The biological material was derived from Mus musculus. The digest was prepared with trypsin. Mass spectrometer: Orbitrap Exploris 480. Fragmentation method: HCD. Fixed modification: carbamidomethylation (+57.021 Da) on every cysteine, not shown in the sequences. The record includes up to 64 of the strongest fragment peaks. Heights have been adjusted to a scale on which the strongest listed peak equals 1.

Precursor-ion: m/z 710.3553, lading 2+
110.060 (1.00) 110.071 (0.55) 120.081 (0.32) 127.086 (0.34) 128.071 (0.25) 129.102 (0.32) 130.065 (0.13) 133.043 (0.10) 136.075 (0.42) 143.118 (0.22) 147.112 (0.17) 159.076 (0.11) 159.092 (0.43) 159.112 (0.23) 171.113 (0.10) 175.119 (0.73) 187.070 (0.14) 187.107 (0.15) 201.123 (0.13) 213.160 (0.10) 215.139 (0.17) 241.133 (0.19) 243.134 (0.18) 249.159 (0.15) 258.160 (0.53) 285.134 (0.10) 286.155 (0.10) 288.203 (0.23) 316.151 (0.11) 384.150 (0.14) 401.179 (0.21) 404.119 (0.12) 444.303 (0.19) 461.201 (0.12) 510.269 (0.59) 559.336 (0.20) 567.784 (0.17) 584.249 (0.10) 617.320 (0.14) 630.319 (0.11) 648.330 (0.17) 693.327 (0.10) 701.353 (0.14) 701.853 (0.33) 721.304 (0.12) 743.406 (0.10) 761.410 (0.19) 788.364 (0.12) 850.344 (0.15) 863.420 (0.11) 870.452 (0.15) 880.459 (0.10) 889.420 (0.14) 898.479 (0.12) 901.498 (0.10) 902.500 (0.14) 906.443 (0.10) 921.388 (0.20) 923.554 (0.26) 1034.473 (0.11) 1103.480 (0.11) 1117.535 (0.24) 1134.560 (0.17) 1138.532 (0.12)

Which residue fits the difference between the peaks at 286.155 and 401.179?
gap=115.024; residue=aspartate (D); residue mass=115.027

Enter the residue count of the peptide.
The peptide is 11 residues long.

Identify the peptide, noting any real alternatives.
WVDLTMDDIRR
Conf.: 0.99

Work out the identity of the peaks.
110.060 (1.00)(unassigned) 110.071 (0.55)(unassigned) 120.081 (0.32)(unassigned) 127.086 (0.34)(unassigned) 128.071 (0.25)(unassigned) 129.102 (0.32)(unassigned) 130.065 (0.13)(unassigned) 133.043 (0.10)(unassigned) 136.075 (0.42)(unassigned) 143.118 (0.22)(unassigned) 147.112 (0.17)(unassigned) 159.076 (0.11)(unassigned) 159.092 (0.43)(Imm-W) 159.112 (0.23)(unassigned) 171.113 (0.10)(unassigned) 175.119 (0.73)(y1) 187.070 (0.14)(unassigned) 187.107 (0.15)(unassigned) 201.123 (0.13)(unassigned) 213.160 (0.10)(unassigned) 215.139 (0.17)(unassigned) 241.133 (0.19)(unassigned) 243.134 (0.18)(unassigned) 249.159 (0.15)(unassigned) 258.160 (0.53)(a2) 285.134 (0.10)(unassigned) 286.155 (0.10)(b2) 288.203 (0.23)(unassigned) 316.151 (0.11)(unassigned) 384.150 (0.14)(unassigned) 401.179 (0.21)(b3) 404.119 (0.12)(unassigned) 444.303 (0.19)(y3) 461.201 (0.12)(unassigned) 510.269 (0.59)(y8(2+)) 559.336 (0.20)(y4) 567.784 (0.17)(y9(2+)) 584.249 (0.10)(unassigned) 617.320 (0.14)(y10(2+)) 630.319 (0.11)(unassigned) 648.330 (0.17)(unassigned) 693.327 (0.10)(unassigned) 701.353 (0.14)(p-18(2+)) 701.853 (0.33)(p-17(2+)) 721.304 (0.12)(unassigned) 743.406 (0.10)(unassigned) 761.410 (0.19)(unassigned) 788.364 (0.12)(y6-17) 850.344 (0.15)(unassigned) 863.420 (0.11)(unassigned) 870.452 (0.15)(unassigned) 880.459 (0.10)(unassigned) 889.420 (0.14)(y7-17) 898.479 (0.12)(unassigned) 901.498 (0.10)(unassigned) 902.500 (0.14)(unassigned) 906.443 (0.10)(y7) 921.388 (0.20)(unassigned) 923.554 (0.26)(unassigned) 1034.473 (0.11)(unassigned) 1103.480 (0.11)(unassigned) 1117.535 (0.24)(y9-17) 1134.560 (0.17)(y9) 1138.532 (0.12)(unassigned)

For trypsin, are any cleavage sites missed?
1: after R10.

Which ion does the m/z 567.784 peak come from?
The peak at m/z 567.784 is y9(2+): the last 9 residues (DLTMDDIRR), charge 2+.